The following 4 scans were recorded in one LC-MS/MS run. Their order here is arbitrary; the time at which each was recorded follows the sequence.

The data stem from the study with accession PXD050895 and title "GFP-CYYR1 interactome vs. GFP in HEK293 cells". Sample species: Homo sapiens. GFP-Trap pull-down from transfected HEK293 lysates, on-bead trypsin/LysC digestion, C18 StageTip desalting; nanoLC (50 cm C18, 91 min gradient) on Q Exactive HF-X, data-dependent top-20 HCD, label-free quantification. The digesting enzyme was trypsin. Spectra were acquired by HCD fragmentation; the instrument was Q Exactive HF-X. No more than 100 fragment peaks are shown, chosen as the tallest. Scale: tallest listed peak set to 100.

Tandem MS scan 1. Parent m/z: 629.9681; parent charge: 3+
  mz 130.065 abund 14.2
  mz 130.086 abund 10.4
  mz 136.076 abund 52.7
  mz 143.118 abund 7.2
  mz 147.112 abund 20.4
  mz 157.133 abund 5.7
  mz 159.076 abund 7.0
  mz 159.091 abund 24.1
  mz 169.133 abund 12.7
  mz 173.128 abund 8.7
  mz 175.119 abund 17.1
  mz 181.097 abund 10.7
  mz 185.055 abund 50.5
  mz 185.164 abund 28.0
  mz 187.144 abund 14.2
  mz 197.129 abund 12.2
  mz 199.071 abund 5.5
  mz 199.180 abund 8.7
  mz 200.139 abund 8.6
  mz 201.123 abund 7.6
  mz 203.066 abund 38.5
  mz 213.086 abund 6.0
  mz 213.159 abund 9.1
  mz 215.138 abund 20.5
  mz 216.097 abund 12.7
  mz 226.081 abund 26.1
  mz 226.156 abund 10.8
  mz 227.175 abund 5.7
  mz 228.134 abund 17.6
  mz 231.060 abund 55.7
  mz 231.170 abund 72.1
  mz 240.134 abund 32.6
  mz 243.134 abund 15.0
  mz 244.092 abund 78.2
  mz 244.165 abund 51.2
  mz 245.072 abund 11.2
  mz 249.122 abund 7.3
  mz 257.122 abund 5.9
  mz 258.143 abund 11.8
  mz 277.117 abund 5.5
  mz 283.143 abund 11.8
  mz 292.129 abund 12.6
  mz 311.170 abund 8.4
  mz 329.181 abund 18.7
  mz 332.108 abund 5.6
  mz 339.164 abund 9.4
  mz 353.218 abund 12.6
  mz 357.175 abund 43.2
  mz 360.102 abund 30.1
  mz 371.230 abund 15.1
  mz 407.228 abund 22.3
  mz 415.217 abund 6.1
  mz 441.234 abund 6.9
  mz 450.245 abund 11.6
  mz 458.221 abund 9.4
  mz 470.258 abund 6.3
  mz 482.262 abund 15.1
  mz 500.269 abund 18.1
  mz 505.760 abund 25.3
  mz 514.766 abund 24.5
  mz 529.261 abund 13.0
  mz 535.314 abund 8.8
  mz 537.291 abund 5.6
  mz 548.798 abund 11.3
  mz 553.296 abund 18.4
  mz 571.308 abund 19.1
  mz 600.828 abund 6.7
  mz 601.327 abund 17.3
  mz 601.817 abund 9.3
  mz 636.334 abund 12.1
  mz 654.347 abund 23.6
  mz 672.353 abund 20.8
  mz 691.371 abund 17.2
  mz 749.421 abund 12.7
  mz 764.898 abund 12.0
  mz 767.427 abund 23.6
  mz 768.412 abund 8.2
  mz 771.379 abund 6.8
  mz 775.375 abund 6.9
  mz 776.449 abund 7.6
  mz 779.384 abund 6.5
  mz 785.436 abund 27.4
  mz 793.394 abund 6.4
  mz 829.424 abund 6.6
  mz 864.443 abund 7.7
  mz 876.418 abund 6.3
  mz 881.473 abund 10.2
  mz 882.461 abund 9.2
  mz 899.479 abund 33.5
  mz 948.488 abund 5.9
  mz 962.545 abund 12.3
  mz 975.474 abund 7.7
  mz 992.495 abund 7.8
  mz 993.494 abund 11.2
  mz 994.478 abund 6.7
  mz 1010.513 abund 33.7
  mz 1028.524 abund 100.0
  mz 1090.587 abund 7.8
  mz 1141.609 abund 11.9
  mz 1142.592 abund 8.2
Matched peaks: 130.086 (y1-NH3+); 136.076 (imm(Y)); 147.112 (y1+); 159.091 (imm(W)); 203.066 (a2+); 226.156 (y2-H2O+); 231.060 (b2+); 244.165 (y2+); 332.108 (a3+); 360.102 (b3+); 407.228 (y3+); 537.291 (y8-NH3++); 601.327 (y9-NH3++); 691.371 (y10++); 764.898 (y11++); 829.424 (y12++); 962.545 (y7+)
Best candidate: DDEFYQQWQLKYPK (near certain)
Eluted at 67.7 min

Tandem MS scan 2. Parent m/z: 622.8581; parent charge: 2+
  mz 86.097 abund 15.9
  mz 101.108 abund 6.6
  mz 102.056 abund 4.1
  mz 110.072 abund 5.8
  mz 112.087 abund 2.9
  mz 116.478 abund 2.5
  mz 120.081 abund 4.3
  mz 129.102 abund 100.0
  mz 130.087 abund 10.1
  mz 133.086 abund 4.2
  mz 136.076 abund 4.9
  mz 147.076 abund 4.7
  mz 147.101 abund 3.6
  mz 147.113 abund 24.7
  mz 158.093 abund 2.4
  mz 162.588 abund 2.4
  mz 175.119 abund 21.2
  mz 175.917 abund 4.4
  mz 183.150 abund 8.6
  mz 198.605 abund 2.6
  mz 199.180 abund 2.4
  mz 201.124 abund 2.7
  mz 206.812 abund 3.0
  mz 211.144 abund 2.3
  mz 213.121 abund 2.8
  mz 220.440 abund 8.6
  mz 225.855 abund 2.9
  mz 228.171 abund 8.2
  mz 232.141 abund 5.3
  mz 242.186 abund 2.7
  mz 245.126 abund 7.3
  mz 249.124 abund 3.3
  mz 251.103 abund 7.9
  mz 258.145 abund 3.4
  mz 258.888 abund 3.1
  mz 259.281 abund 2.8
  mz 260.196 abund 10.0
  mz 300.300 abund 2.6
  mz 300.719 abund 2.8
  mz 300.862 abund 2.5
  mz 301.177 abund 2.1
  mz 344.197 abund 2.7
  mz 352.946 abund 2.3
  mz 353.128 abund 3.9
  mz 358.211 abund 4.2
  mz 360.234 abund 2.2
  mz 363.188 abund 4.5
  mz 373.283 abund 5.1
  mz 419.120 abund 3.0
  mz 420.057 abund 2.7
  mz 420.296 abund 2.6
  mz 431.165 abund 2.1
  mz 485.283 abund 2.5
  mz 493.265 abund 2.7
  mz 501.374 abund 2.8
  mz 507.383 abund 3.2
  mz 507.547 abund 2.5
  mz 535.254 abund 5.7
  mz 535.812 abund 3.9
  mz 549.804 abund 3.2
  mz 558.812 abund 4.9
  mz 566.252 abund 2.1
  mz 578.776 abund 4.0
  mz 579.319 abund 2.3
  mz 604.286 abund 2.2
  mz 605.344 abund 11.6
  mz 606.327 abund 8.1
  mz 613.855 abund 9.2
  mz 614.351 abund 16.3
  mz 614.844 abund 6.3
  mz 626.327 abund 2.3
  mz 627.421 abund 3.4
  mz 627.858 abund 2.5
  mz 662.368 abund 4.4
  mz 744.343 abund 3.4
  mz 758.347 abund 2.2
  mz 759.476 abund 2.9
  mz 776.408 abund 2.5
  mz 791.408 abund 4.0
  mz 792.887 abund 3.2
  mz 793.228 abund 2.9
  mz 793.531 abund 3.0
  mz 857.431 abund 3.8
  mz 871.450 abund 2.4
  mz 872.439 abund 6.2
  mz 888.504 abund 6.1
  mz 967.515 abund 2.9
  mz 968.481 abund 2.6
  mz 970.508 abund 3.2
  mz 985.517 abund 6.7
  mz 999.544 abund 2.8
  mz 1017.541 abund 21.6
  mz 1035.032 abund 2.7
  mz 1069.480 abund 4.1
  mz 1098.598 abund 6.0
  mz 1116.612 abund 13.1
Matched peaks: 86.097 (imm(L/I)); 101.108 (a1+); 102.056 (imm(E)); 129.102 (y1-H2O+); 130.087 (y1-NH3+); 147.113 (y1+); 211.144 (b2-NH3+); 228.171 (b2+); 242.186 (y2-H2O+); 260.196 (y2+); 373.283 (y3+); 493.265 (b8++); 501.374 (y4+); 549.804 (b9++); 558.812 (y9++); 613.855 (p-H2O++); 614.351 (p-NH3++); 744.343 (b6+); 872.439 (b7+); 888.504 (y7+); 967.515 (b8-H2O+); 968.481 (b8-NH3+); 985.517 (b8+); 999.544 (y8-H2O+); 1017.541 (y8+); 1098.598 (b9+); 1116.612 (y9+)
Best candidate: KVEEEEKLLK (near certain)
Eluted at 23.8 min

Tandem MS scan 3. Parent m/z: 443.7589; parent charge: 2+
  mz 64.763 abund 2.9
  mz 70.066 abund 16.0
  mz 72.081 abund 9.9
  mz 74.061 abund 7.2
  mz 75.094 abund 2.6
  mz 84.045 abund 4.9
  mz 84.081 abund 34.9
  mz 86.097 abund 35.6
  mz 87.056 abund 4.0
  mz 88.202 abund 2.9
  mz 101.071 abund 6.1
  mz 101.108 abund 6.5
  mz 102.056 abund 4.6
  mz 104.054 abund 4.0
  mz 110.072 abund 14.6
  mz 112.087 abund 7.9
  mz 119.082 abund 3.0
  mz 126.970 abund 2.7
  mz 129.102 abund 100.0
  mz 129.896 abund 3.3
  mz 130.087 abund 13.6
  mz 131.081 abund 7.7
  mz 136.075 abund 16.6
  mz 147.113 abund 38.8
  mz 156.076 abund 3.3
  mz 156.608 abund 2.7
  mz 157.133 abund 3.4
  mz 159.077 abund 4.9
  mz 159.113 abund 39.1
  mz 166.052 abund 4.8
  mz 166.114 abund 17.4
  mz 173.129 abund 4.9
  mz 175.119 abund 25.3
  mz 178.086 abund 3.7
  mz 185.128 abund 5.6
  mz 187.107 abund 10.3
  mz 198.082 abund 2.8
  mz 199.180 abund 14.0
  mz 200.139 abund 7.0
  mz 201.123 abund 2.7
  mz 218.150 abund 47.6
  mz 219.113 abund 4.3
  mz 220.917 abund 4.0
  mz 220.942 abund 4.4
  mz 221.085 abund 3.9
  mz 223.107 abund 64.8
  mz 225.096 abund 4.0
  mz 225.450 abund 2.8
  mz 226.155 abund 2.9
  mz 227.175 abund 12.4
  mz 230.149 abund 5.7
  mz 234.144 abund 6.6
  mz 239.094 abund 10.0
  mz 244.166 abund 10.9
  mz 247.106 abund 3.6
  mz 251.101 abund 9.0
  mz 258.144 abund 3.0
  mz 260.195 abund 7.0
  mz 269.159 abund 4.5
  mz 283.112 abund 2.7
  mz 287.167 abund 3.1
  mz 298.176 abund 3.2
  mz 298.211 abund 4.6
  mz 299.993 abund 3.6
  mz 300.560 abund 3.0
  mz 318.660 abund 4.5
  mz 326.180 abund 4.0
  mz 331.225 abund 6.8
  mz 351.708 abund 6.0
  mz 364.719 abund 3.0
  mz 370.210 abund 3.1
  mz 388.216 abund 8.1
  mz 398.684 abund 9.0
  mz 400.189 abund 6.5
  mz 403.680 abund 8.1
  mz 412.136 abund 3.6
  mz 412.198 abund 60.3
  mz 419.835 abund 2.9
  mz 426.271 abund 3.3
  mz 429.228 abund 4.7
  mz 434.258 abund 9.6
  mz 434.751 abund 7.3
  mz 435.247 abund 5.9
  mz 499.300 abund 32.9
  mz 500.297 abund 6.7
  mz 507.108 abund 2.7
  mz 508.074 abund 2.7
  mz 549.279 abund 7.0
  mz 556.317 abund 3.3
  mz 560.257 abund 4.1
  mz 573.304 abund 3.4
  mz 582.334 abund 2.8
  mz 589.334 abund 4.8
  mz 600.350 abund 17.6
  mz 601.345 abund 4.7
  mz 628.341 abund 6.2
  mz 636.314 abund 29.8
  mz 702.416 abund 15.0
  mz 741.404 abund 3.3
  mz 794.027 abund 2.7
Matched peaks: 70.066 (imm(P)); 74.061 (imm(T)); 84.081 (imm(K-NH3)); 86.097 (imm(L/I)); 87.056 (imm(N)); 101.108 (imm(K)); 112.087 (imm(R-NH3)); 131.081 (a2+); 159.077 (b2+); 175.119 (y1+); 269.159 (b3-H2O+); 287.167 (b3+); 364.719 (y6++); 370.210 (b4-H2O+); 388.216 (b4+); 434.751 (p-H2O++); 435.247 (p-NH3++); 499.300 (y4+); 582.334 (y5-H2O+); 600.350 (y5+)
Best candidate: GTKTPINR (very likely)
Eluted at 17.0 min

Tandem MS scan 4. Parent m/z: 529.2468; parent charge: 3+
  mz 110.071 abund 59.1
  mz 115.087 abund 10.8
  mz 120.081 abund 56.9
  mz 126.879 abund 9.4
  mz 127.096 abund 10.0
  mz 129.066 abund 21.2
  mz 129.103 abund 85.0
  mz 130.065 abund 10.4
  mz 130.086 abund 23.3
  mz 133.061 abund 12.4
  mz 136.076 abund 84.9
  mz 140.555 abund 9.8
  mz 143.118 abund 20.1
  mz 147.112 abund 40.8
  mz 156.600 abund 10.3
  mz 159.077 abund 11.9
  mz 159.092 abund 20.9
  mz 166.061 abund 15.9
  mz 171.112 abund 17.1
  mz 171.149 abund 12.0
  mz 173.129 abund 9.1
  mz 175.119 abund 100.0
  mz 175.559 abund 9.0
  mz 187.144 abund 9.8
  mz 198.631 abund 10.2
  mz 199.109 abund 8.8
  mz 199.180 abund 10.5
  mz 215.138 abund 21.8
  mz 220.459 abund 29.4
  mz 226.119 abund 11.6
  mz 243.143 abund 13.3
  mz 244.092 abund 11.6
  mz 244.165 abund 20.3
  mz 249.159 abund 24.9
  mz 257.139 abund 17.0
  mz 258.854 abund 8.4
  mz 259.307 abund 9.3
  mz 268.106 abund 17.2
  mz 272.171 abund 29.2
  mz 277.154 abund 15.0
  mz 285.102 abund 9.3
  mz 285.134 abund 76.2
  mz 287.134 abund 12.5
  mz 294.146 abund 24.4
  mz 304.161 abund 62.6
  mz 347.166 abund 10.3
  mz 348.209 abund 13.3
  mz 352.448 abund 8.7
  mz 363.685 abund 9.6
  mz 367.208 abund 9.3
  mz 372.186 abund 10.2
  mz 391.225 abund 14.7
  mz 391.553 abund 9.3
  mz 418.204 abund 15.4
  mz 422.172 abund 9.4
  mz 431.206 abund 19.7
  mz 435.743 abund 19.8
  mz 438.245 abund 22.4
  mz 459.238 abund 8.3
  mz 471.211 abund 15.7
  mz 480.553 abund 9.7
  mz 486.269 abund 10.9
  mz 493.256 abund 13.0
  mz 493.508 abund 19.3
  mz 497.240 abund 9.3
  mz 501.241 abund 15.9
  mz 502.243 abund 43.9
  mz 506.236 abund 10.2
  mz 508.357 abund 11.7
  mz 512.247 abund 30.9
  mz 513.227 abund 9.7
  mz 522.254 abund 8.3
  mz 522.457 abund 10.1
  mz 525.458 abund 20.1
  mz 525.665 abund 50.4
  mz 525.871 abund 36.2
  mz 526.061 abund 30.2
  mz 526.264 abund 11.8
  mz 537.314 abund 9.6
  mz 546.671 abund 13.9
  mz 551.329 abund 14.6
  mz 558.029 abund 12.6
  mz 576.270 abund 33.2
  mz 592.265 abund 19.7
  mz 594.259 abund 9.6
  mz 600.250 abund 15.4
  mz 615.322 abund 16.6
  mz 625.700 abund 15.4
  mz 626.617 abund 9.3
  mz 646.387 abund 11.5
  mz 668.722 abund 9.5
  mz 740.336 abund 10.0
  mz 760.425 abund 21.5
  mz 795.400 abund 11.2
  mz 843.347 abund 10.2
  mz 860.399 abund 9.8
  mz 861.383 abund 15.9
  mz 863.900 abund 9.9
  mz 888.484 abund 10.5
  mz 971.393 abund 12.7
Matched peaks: 110.071 (imm(H)); 120.081 (imm(F)); 129.103 (y1-H2O+); 130.086 (y1-NH3+); 147.112 (y1+); 159.092 (imm(W)); 257.139 (a2+); 285.134 (b2+); 294.146 (y2+); 363.685 (y6-NH3++); 367.208 (y3-CH4SO+); 422.172 (b6++); 431.206 (y3+); 438.245 (y4-CH4SO+); 471.211 (b3+); 502.243 (y4+); 551.329 (y5-CH4SO+); 600.250 (b4+); 615.322 (y5+); 843.347 (b6+); 971.393 (b7+)
Best candidate: FHWEQDQIAHM(+15.99)K (near certain)
Eluted at 32.8 min